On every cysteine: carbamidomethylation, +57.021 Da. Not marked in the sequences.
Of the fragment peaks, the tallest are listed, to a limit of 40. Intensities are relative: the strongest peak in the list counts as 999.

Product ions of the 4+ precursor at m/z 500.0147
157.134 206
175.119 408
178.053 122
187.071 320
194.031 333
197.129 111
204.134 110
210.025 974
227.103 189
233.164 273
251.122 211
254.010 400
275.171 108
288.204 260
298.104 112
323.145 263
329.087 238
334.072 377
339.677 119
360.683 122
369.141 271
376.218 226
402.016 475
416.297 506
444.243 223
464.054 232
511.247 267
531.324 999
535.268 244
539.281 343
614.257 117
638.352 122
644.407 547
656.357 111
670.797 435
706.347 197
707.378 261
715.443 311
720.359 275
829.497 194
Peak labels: 175.119 (y1) | 288.204 (y2) | 416.297 (y3) | 531.324 (y4) | 644.407 (y5) | 715.443 (y6) | 829.497 (y7) | 323.145 (b3) | 706.347 (b6) | 511.247 (b9^2+)
Likeliest peptide: NAHVFHVTDFNAIDKIR
Est. probability: 99%
Chemical formula: C90H137N27O25; Mass error: +0.9 ppm; Backbone bonds with an ion: 10 of 16; Measured neutral mass: 1996.030 Da; Order not fixed by the main ion series: N1-H3, V4-H6, V7-D9

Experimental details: Organism(s): Salmo salar. Sample details: material: blood plasma. Protease for the digest: trypsin. The instrument was Q Exactive.